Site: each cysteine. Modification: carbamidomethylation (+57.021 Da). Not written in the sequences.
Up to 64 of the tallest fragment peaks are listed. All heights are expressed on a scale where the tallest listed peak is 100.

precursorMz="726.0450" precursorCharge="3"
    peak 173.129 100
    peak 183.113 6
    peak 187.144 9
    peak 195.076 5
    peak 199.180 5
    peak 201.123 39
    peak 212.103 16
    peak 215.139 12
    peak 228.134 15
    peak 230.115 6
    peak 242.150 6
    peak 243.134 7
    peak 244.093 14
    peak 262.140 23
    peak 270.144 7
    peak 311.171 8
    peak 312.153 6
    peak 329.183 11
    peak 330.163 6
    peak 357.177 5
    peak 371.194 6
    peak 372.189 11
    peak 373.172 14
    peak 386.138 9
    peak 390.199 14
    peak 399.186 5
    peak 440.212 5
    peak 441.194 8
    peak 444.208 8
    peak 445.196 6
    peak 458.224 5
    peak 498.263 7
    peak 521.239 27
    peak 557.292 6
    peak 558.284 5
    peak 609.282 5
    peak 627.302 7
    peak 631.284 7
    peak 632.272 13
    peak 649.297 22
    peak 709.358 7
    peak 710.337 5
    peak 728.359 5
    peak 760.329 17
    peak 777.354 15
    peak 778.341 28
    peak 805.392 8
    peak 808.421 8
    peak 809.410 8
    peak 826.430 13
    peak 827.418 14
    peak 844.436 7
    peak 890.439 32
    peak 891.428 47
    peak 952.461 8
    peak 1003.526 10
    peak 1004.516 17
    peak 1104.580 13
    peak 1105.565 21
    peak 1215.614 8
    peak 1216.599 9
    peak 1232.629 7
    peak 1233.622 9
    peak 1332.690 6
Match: TVQDLTSVVQTLLQ[+0.9840]QMQDK
Match confidence: likely, 70%
Other possibilities: TVQDLTSVVQ[+0.9840]TLLQQMQDK - unlikely, 25%
The fragments leave the site open.
Protein's organism: Homo sapiens; Neutral mass: 2175.113 Da
Peak identities (top candidate):
173.129: a2+
183.113: b2-H2O+
187.144: int LT-CO
201.123: b2+
212.103: int QT-H2O
215.139: int LT
228.134: int VQ
230.115: int QT
243.134: int LQ[+0.9840]
244.093: int QD
262.140: y2+
311.171: b3-H2O+
312.153: b3-NH3+
329.183: b3+
330.163: int DLT
357.177: int QDL
371.194: int LQ[+0.9840]Q
372.189: y3-H2O+
373.172: y3-NH3+
390.199: y3+
444.208: b4+
458.224: int QDLT
521.239: y4+
557.292: b5+
631.284: y5-H2O+
632.272: y5-NH3+
649.297: y5+
728.359: b7-NH3+
760.329: y6-H2O+
778.341: y6+
826.430: b8-H2O+
827.418: b8-NH3+
844.436: b8+
891.428: y7+
1004.516: y8+
1105.565: y9+
1215.614: y10-H2O+
1216.599: y10-NH3+
1233.622: y10+
1332.690: y11+

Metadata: The origin of the sample is Homo sapiens. Sample conditions: material: cell line; strain: OVCAR5. Enzymatic digestion was performed using trypsin. The peptide ions were fragmented by HCD.